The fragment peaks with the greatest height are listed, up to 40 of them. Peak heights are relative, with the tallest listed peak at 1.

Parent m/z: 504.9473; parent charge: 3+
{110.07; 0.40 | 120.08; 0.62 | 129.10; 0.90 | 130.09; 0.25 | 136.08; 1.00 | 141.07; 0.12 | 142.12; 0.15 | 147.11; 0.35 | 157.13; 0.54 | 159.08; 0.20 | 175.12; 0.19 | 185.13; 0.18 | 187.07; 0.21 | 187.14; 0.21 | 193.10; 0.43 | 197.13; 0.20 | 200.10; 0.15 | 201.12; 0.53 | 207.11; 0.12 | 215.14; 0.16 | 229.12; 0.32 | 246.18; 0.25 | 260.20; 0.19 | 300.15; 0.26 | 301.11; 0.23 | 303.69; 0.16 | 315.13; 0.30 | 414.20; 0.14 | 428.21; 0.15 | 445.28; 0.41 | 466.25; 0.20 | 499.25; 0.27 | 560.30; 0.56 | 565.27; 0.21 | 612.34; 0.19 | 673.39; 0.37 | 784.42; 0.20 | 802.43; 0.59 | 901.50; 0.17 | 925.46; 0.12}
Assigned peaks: y1-H2O 129.10, y7 802.43, y5 560.30, a2 157.13, y4 445.28, y6 673.39, y1 147.11, internal DAQ 315.13, b5 499.25, b3 300.15, y1-NH3 130.09, internal DGQ 301.11, y7-H2O 784.42, b6 612.34, y2 260.20, b2 185.13, y8 901.50, internal LDAQ 428.21, internal IDGQ 414.20
Candidate: ALDAQLVEIDGQLK, 0.99
Modifications: none
Theoretical neutral mass: 1511.8195 Da
Precursor error: +0.4 ppm
Intensity explained: 51%
Backbone bonds with an ion: 10 of 13
Taxon: Streptococcus mutans
Measured neutral mass: 1511.820 Da
Residues the ladder does not order: A1-L2, A4-Q5, G11-Q12

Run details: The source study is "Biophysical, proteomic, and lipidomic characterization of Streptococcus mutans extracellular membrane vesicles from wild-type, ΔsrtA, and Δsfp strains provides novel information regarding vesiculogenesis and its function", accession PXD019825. Organism(s): Streptococcus mutans serotype C. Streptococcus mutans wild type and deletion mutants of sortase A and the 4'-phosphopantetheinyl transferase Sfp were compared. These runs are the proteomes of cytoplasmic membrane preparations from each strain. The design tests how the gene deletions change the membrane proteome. Conditions of this sample: material: cytoplasmic membrane; medium: Terleckyj defined medium; genotype: wild type. The peptides result from digestion with trypsin. Acquired on Q Exactive HF.